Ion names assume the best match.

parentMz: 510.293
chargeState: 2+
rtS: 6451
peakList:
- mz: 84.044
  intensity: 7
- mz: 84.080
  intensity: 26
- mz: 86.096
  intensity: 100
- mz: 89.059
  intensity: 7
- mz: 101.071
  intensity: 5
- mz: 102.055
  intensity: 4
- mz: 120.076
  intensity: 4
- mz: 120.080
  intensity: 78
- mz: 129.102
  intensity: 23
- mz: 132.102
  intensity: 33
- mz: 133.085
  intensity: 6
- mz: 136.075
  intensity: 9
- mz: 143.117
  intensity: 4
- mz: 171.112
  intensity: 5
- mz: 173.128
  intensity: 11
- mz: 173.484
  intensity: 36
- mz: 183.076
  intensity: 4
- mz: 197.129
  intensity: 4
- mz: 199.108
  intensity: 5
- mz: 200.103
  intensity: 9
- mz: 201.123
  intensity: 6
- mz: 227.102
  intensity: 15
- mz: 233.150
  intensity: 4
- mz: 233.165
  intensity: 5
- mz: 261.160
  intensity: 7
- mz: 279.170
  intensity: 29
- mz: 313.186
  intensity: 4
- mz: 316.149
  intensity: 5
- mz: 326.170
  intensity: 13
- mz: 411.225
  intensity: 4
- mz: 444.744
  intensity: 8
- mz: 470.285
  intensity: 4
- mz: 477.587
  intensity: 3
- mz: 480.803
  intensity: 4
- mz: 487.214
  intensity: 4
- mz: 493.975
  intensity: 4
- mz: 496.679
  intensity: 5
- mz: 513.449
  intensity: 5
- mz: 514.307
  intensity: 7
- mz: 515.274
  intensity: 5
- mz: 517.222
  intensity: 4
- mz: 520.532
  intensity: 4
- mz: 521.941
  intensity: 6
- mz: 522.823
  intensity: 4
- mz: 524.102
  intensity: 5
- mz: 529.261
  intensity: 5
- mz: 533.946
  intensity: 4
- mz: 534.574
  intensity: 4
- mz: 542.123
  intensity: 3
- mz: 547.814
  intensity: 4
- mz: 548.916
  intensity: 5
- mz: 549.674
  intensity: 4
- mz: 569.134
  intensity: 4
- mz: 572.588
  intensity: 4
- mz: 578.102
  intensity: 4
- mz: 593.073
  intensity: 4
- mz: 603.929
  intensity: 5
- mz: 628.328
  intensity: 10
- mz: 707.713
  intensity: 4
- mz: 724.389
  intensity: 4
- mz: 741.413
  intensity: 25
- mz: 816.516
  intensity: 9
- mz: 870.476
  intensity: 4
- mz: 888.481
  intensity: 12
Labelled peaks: 132.102 y1, 279.170 y2, 201.123 b2, 316.149 b3, 628.328 b6, 741.413 b7, 888.481 b8, 261.160 y2-H2O, 411.225 b4-H2O, 724.389 b7-NH3, 870.476 b8-H2O, 173.128 a2, 200.103 int AQ, 313.186 int LAQ, 84.044 imm. Q-NH3, 86.096 imm. L/I, 101.071 imm. Q, 120.080 imm. F
Hits: {"SLDLAQLFI": "99%"}
Chemical formula: C48H78N10O14
Matched intensity: 53%
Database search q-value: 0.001
Protein match: GDP-L-fucose synthase (GFUS, Q13630)
Taxon: Homo sapiens
Stretches of unproven order: S1-L2, L4-Q6

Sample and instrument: The biological source of the sample is Homo sapiens. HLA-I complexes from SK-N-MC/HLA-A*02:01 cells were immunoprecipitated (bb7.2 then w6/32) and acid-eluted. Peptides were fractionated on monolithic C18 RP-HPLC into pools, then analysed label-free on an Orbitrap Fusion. Sample details: run type: fraction series; strain: SK-N-MC expressing HLA-A*02:01; material: cells; health: Ewing sarcoma; treatment: interferon gamma; dose: 100 IU/mL; time: 24 h; extract: HLA class I peptides (bb7.2 immunoprecipitation); fraction: 9. The peptides were analyzed without enzymatic digestion. MS instrument: Orbitrap Fusion | fragmentation: HCD.